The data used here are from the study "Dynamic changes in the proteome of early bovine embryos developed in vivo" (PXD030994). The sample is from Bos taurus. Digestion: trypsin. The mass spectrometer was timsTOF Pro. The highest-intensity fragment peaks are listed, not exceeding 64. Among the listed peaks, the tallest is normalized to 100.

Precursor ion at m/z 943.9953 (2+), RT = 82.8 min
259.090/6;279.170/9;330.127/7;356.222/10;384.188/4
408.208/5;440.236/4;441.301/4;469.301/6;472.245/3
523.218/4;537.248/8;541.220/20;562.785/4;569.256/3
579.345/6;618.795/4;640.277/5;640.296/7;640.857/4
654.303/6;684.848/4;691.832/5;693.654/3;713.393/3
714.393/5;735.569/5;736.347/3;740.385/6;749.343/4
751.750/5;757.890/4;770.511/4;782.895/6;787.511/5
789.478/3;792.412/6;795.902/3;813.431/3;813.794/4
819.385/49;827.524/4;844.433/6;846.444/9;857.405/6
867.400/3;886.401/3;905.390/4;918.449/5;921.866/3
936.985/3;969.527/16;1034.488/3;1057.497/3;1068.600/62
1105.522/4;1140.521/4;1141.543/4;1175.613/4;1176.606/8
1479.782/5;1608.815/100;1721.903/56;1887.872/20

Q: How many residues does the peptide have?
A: Residues: 16.

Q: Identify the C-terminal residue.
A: The residue is phenylalanine (F).

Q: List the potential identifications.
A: LLELQDTRVPNAEEIF (99%)

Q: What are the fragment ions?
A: 259.090 = internal-EE; 279.170 = y2; 330.127 = internal-AEE; 356.222 = b3; 408.208 = y3; 469.301 = b4; 537.248 = y4; 541.220 = internal-PNAEE; 579.345 = b5-H2O; 654.303 = internal-PNAEEI; 740.385 = b13++; 757.890 = y13-NH3++; 795.902 = b14-H2O++; 813.431 = b7; 819.385 = y7; 918.449 = y8; 969.527 = b8; 1068.600 = b9; 1175.613 = y10; 1479.782 = b13; 1608.815 = b14; 1721.903 = b15

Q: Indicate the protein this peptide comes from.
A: Probable threonine--tRNA ligase, cytoplasmic (TARS2, F1MX06), residues 726 to 741 (shared; other genes: 1).

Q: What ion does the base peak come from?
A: Identity of m/z 1608.815: b14 - the first 14 residues (LLELQDTRVPNAEE), charge 1+.

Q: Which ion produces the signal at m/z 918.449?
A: That's y8 at m/z 918.449, in other words the last 8 residues (VPNAEEIF), charge 1+.